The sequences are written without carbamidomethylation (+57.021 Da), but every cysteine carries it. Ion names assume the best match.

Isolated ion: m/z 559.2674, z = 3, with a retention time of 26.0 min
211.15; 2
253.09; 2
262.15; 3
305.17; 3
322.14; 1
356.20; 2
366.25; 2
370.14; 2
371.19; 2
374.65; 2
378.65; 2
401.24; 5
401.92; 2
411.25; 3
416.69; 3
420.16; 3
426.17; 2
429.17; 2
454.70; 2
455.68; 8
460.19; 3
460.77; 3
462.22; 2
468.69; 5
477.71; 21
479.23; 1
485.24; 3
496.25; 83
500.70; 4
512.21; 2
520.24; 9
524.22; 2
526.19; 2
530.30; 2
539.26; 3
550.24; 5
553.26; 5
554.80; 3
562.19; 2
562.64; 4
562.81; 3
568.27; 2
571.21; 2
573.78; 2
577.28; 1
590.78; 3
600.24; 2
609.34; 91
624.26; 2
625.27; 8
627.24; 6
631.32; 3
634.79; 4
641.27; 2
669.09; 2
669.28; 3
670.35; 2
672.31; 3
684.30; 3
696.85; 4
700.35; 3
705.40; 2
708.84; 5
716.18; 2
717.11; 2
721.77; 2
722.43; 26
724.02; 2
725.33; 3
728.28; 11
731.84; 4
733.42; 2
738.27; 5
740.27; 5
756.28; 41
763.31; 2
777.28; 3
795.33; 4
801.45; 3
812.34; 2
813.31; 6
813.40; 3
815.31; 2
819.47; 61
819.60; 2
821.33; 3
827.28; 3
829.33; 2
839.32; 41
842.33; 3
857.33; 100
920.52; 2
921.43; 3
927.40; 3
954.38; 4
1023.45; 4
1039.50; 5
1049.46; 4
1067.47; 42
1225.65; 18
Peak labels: 262.15: y2; 496.25: y4; 609.34: y5; 305.17: y5(2+); 722.43: y6; 819.47: y7; 920.52: y8; 460.77: y8(2+); 708.84: y12(2+); 512.21: b5; 627.24: b6; 756.28: b7; 378.65: b7(2+); 857.33: b8; 429.17: b8(2+); 954.38: b9; 1067.47: b10; 590.78: b11(2+); 479.23: y4-NH3; 705.40: y6-NH3; 801.45: y7-H2O; 401.24: y7-H2O(2+); 738.27: b7-H2O; 839.32: b8-H2O; 420.16: b8-H2O(2+); 468.69: b9-H2O(2+); 1049.46: b10-H2O; 728.28: a7; 829.33: a8; 553.26: precursor-H2O(3+); 211.15: int PL; 253.09: int HD; 322.14: int SFS
Candidate sequences:
- TSAHDDETPLLSFSR, 99%
Calculated monoisotopic mass: 1674.7849 Da
Share of listed intensity explained: 71%
Bonds covered: 9 of 14

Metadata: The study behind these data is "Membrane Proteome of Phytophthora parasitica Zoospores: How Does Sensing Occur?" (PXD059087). Species: Phytophthora nicotianae. Proteolytic enzyme: trypsin. These spectra were measured on timsTOF Pro.